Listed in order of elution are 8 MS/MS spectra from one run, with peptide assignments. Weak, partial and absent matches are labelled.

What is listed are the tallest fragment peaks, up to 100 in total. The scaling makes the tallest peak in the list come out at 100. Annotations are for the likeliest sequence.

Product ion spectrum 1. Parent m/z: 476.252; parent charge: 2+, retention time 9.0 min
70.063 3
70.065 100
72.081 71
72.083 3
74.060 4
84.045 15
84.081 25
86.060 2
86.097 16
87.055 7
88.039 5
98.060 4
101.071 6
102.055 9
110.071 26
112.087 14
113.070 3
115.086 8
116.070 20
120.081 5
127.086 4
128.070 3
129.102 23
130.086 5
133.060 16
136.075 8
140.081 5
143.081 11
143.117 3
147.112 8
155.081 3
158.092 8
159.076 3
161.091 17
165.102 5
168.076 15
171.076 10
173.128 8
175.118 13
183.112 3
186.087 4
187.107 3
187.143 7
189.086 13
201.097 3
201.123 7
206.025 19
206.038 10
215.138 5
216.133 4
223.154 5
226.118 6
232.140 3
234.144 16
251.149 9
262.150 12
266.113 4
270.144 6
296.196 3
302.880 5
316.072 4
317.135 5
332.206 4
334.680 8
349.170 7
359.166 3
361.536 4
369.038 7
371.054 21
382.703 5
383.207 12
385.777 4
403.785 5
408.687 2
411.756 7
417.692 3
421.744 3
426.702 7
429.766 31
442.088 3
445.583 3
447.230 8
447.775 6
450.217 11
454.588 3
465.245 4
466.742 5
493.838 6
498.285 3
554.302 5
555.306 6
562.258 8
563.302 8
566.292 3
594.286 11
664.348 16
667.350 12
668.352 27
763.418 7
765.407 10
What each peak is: y1 at 147.112; y2 at 234.144; y3 at 349.170; y4 at 450.217; y5 at 563.302; y6 at 664.348; y7 at 763.418; b2 at 189.086; y1-H2O at 129.102; y1-NH3 at 130.086; y2-H2O at 216.133; b2-H2O at 171.076; b3-H2O at 270.144; a2 at 161.091; V immonium at 72.081; T immonium at 74.060; K-NH3 immonium at 84.081; L/I immonium at 86.097; D immonium at 88.039
Plausible peptides:
  STVTITDSK, 0.99
PTMs: none
Taxon: Mus musculus
Residues whose order the peaks leave open: S1-T2

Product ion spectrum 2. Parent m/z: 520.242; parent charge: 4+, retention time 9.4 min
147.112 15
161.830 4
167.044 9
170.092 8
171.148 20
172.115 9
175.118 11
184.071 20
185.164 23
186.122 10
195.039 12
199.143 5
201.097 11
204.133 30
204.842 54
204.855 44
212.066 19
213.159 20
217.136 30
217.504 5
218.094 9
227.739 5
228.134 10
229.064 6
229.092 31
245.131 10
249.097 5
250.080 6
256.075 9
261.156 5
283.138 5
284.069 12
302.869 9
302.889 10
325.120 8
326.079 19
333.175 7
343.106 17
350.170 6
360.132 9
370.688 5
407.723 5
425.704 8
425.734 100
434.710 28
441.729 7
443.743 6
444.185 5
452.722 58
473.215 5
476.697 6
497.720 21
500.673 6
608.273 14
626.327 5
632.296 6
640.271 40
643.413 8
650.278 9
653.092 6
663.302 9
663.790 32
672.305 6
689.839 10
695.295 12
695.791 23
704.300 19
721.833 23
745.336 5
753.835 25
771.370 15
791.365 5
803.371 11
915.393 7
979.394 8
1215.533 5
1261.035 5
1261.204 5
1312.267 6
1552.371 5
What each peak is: y1 at 147.112; y2 at 204.133; y3 at 333.175; y8 at 979.394; y11 2+ at 640.271; y12 2+ at 704.300; y13 2+ at 753.835; y14 2+ at 803.371; b2 at 229.092; b3 at 360.132; b4 at 473.215; y2-H2O at 186.122; y6-CH4SO at 650.278; y8-CH4SO at 915.393; y11-CH4SO at 1215.533; y11-CH4SO 2+ at 608.273; y12-CH4SO 2+ at 672.305; y12-H2O 2+ at 695.295; y12-NH3 2+ at 695.791; y13-CH4SO 2+ at 721.833; y14-CH4SO 2+ at 771.370; b2-NH3 at 212.066; b3-NH3 at 343.106; a2 at 201.097
Plausible peptides:
  NNMIVVQGDKHQM[Oxidation]M[Oxidation]SEGK, 0.99
PTMs: oxidation on M13 and oxidation on M14
Taxon: Mus musculus
Residues whose order the peaks leave open: G8-K10, H11-S15

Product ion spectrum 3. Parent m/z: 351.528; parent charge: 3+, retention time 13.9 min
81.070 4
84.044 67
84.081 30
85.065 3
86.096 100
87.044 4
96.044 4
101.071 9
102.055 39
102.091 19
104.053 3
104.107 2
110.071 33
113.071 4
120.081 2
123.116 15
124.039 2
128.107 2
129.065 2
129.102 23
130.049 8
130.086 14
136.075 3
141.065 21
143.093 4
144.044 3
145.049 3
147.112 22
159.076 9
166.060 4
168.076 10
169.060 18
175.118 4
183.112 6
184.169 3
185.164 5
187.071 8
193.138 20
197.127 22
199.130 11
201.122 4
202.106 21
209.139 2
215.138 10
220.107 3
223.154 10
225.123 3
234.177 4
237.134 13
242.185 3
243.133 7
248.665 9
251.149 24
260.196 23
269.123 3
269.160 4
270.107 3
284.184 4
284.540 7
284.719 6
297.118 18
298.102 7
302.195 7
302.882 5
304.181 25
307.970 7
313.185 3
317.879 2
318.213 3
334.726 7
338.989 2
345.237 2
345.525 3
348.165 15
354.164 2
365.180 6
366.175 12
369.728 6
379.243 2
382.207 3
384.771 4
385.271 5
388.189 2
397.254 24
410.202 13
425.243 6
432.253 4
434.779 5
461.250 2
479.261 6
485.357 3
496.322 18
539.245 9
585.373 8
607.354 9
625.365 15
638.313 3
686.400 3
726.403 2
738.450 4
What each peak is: y1 at 147.112; y2 at 260.196; y3 at 397.254; y3 2+ at 199.130; y4 at 496.322; y4 2+ at 248.665; y5 at 625.365; y5 2+ at 313.185; y6 at 738.450; y6 2+ at 369.728; y1-H2O at 129.102; y1-NH3 at 130.086; y2-H2O at 242.185; y3-H2O at 379.243; y5-H2O at 607.354; y5-H2O 2+ at 304.181; y7-H2O 2+ at 425.243; b2-H2O at 168.076; b2-NH3 at 169.060; b3-H2O at 297.118; b3-NH3 at 298.102; b4-H2O at 410.202; b5-H2O at 539.245; b6-H2O at 638.313; b7-H2O 2+ at 388.189; a1 at 101.071; p-H2O 3+ at 345.525; internal GE-CO at 159.076; internal GE at 187.071; internal VH-CO at 209.139; internal EL-CO at 215.138; internal HL-CO at 223.154; internal EL-H2O at 225.123; internal VH at 237.134; internal EL at 243.133; internal HL at 251.149; internal EVH-H2O at 348.165; internal EVH at 366.175; internal LEVH at 479.261; E-H2O immonium at 84.044; K-NH3 immonium at 84.081; L/I immonium at 86.096; E immonium at 102.055; H immonium at 110.071
Plausible peptides:
  QGELEVHLK, 0.99
PTMs: none
Taxon: Mus musculus
Residues whose order the peaks leave open: Q1-E3

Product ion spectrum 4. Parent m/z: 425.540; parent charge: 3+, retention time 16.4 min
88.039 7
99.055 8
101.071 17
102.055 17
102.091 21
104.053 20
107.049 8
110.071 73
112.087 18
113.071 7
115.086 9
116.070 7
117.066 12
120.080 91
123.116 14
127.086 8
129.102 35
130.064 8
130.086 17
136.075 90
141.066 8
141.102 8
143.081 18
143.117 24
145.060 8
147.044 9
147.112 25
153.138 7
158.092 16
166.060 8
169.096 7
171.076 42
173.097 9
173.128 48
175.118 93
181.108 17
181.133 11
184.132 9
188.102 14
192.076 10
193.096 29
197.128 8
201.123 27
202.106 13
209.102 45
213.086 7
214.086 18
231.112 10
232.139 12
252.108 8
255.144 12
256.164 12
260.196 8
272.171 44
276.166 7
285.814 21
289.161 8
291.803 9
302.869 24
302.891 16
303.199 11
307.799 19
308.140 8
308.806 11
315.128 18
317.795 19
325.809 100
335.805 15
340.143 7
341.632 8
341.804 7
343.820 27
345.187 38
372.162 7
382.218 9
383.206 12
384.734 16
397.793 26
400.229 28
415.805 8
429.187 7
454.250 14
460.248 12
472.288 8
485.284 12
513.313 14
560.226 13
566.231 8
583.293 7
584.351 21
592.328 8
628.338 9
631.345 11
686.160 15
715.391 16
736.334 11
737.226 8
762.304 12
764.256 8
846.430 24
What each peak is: y1 at 175.118; y2 at 272.171; y3 at 400.229; y4 at 513.313; y5 at 584.351; y6 at 715.391; y7 at 846.430; b4 at 429.187; b5 at 560.226; b7 at 762.304; y1-NH3 at 158.092; y2-NH3 at 255.144; y3-H2O at 382.218; y3-NH3 at 383.206; a2 at 193.096; internal AHM at 340.143; internal YAH at 372.162; Q immonium at 101.071; M immonium at 104.053; H immonium at 110.071; R-NH3 immonium at 112.087; Y immonium at 136.075
Plausible peptides:
  GYAHMMAIQPR, 0.95
PTMs: none
Taxon: Mus musculus
Residues whose order the peaks leave open: G1-H4

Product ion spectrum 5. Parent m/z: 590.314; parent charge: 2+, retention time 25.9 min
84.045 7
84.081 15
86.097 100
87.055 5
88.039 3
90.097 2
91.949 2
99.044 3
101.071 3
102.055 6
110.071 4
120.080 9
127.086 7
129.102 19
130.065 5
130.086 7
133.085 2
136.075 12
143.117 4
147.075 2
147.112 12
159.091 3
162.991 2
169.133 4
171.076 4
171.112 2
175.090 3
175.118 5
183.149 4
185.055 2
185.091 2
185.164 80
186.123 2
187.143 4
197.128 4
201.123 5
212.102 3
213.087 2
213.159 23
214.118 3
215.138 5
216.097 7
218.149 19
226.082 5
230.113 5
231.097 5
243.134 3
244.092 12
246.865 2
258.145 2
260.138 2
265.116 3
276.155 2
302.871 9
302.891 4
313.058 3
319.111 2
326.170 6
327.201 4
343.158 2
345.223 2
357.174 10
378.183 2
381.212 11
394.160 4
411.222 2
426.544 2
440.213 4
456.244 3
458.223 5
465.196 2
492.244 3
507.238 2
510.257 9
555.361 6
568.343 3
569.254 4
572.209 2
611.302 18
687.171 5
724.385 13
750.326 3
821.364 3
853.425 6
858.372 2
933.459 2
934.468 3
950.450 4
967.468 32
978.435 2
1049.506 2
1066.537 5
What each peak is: -
Plausible peptides: no reliable match

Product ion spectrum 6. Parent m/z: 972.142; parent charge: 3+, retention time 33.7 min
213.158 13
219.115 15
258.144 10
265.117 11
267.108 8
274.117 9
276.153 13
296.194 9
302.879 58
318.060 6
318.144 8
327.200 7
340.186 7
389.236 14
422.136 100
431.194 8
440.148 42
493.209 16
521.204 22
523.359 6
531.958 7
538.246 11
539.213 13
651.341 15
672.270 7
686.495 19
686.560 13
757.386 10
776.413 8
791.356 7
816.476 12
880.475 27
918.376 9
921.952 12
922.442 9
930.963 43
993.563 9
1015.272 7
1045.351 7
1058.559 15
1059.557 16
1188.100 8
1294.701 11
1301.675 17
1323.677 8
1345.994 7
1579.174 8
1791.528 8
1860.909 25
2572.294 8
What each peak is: -
Plausible peptides: unknown

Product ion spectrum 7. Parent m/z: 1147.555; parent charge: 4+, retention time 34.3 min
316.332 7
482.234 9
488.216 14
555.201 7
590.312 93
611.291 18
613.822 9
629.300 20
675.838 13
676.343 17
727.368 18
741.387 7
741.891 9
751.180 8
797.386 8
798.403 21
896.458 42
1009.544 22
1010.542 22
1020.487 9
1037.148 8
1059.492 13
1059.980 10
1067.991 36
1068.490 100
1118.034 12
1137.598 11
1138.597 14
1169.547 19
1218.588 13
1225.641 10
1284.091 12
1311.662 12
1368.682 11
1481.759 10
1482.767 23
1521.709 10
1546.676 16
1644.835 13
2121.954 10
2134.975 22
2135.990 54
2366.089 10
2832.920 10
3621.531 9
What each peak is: -
Plausible peptides: unknown

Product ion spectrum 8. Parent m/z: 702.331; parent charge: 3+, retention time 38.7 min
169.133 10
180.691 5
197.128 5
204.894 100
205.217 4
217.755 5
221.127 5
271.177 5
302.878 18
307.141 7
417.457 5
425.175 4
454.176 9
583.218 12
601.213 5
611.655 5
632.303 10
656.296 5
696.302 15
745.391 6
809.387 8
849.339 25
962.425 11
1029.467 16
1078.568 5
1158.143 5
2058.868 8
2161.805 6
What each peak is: -
Plausible peptides: unidentified

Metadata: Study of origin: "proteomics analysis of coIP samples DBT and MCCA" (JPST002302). The sample is from Mus musculus. Recorded for this sample: genotype: wild type; treatment: anti-DBT antibody pull-down. enzyme=trypsin. Which instrument and fragmentation? Q Exactive and HCD.